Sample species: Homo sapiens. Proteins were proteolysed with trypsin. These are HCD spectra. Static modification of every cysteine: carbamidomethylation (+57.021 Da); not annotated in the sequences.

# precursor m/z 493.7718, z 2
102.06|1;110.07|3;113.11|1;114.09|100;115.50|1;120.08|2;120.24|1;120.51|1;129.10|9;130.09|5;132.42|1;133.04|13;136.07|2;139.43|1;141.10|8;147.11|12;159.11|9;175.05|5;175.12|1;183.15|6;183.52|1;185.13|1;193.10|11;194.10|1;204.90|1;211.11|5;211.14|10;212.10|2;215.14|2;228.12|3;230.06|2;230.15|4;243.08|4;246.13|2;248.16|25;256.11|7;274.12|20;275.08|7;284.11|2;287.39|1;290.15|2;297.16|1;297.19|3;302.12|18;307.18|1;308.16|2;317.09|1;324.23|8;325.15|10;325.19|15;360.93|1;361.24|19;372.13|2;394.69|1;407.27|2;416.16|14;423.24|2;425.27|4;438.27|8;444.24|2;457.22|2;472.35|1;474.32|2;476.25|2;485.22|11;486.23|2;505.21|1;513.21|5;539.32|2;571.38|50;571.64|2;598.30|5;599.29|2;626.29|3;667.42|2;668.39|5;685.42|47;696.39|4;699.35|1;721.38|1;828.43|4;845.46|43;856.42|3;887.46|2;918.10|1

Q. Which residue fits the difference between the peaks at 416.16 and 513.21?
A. Observed difference: 97.05. Matching residue: proline (P). Residue mass: 97.05.

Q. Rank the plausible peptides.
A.
1) [Acetyl]-VCNPIITK 0.99

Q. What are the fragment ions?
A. 114.09 = a1; 571.38 = y5; 685.42 = y6; 845.46 = y7; 248.16 = y2; 274.12 = a2; 361.24 = y3; 302.12 = b2; 325.19 = int NPI; 416.16 = b3; 133.04 = imm. C(cam); 147.11 = y1; 485.22 = a4; 211.14 = int PI; 129.10 = y1-H2O; 438.27 = int NPII; 324.23 = int PII; 275.08 = int CN; 183.15 = int PI-CO; 598.30 = a5; 130.09 = y1-NH3; 668.39 = y6-NH3; 513.21 = b4; 828.43 = y7-NH3; 230.15 = y2-H2O; 425.27 = int PIIT; 626.29 = b5; 284.11 = b2-H2O; 212.10 = int NP; 372.13 = int CNP; 423.24 = y7²⁺; 215.14 = int IT; 667.42 = y6-H2O; 721.38 = b6-H2O

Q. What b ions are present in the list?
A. b2, b3, b4 and b5.